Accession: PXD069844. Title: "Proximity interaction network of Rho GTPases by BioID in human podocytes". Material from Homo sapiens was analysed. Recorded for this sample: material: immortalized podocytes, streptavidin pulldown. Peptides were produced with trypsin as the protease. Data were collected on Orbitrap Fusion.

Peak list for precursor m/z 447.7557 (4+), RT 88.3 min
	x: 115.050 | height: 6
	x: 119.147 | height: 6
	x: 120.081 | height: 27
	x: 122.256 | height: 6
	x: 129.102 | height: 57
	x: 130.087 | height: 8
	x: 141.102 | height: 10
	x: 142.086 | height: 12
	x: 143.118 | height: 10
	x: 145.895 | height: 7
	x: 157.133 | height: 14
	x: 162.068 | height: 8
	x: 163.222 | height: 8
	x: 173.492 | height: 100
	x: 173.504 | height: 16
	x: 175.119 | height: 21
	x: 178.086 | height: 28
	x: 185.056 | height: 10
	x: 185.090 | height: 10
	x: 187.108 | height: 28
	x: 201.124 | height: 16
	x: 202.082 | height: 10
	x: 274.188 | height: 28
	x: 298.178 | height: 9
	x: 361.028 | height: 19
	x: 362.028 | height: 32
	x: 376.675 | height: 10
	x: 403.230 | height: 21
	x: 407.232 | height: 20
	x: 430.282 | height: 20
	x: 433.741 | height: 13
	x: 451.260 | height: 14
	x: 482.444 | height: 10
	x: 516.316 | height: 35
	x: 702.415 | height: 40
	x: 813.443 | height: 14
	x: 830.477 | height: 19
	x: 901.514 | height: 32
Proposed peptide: SNFKPSLLAQK[Carboxymethyl]IEVR
Assignment confidence: 0.75
Neutral mass: 1786.994 Da
Ions assigned:
  702.415 y5+
  516.316 y4+
  901.514 y7+
  274.188 y2+
  120.081 Imm-F
  403.230 y3+
  175.119 y1+
  407.232 y6-NH3++
  830.477 y6+
  813.443 y6-NH3+
  451.260 y7++
  202.082 b2+
  185.056 b2-NH3+
  298.178 internal-PSL